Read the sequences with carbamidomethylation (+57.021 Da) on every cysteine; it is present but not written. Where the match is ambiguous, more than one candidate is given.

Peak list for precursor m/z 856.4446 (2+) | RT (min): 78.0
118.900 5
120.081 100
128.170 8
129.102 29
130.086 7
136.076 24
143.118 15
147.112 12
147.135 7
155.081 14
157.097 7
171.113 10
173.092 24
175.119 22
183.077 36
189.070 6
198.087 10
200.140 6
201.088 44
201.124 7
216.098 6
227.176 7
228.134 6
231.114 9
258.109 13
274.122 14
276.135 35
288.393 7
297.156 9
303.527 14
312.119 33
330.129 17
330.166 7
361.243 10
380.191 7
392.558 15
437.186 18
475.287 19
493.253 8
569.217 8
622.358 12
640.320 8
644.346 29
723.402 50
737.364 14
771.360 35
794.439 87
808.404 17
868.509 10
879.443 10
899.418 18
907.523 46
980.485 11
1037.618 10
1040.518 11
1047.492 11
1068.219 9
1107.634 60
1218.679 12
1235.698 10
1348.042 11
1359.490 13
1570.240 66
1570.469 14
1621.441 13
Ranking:
#1 EAEFQSLLATFNTLK [90%]
Modified residues: none | Precursor error: -4.8 ppm | Explained intensity: 54% | Backbone bonds with an ion: 11 of 14 | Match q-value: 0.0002 | Protein match: Transport and Golgi organization protein 1 (A0A3Q0KDP6) | Species: Schistosoma mansoni | Measured neutral mass: 1710.875 Da | Order not shown by the fragments: E1-A2, S6-L7, T13-L14
Explained peaks: 120.081 is immonium F | 129.102 is y1-H2O | 130.086 is y1-NH3 | 147.112 is y1 | 173.092 is a2 | 183.077 is b2-H2O | 198.087 is internal QS-H2O | 201.088 is b2 | 201.124 is internal SL | 216.098 is internal QS | 227.176 is internal LL | 276.135 is internal FQ | 312.119 is b3-H2O | 330.129 is b3 | 361.243 is y3 | 475.287 is y4 | 622.358 is y5 | 723.402 is y6 | 794.439 is y7 | 907.523 is y8 | 1107.634 is y10 | 1218.679 is y11-NH3 | 1235.698 is y11

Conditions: The origin of the sample is Schistosoma mansoni. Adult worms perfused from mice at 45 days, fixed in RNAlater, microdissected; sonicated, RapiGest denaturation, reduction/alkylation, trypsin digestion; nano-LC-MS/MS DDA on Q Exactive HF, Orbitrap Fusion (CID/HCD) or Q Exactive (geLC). Sample conditions: material: esophageal fragment; time: adult, 45 days after mouse infection. The protease here was trypsin.